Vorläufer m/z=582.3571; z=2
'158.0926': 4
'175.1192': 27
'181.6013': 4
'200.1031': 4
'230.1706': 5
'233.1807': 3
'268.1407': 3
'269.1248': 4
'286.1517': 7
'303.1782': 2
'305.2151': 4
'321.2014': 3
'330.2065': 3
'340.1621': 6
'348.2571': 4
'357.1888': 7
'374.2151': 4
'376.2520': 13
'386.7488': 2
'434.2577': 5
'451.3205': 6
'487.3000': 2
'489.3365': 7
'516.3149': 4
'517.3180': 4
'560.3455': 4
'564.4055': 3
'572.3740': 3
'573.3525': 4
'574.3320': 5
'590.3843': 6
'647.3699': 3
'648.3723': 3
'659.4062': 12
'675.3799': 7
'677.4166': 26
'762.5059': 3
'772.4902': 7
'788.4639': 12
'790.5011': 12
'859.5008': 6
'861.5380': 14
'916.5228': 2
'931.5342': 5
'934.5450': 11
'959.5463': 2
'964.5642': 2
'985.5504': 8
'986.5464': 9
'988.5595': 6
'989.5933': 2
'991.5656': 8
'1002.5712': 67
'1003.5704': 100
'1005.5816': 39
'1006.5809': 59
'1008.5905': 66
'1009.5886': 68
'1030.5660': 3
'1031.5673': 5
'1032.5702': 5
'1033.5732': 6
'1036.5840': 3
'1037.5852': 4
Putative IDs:
#1 [+304.2071]-ALTSIAQR | 99%
Chemical formula: C44[13C]7H91N13[15N]2O15
Monoisotopic mass: 1162.6995 Da
Precursor mass error: +0.2 ppm
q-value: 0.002
Source protein: Cytosolic Fe-S cluster assembly factor NUBP2 (Nubp2, Q9R061)
Measured neutral mass: 1162.700 Da
Peptide ends: one end was not made by the enzyme
Labelled peaks: y(1)-17 at 158.0926 | y(1) at 175.1192 | y(2)-17 at 286.1517 | y(2) at 303.1782 | whole tag at 305.2151 | a(1) at 348.2571 | y(3)-17 at 357.1888 | y(3) at 374.2151 | b(1) at 376.2520 | y(4) at 487.3000 | b(2) at 489.3365 | b(3)-18 at 572.3740 | precursor-18^2 at 573.3525 | y(5) at 574.3320 | b(3) at 590.3843 | b(4)-18 at 659.4062 | y(6) at 675.3799 | b(4) at 677.4166 | a(5) at 762.5059 | b(5)-18 at 772.4902 | y(7) at 788.4639 | b(5) at 790.5011 | b(6) at 861.5380 | b(7) at 989.5933

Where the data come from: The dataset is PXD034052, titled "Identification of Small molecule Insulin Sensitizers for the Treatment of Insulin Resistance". Species sampled: Mus musculus. Conditions of this sample: multiplex: pooled TMTpro-16plex channels of mixed experimental conditions. The enzyme used for digestion was trypsin. Peptides were fragmented with HCD and the spectra were recorded on Orbitrap Eclipse.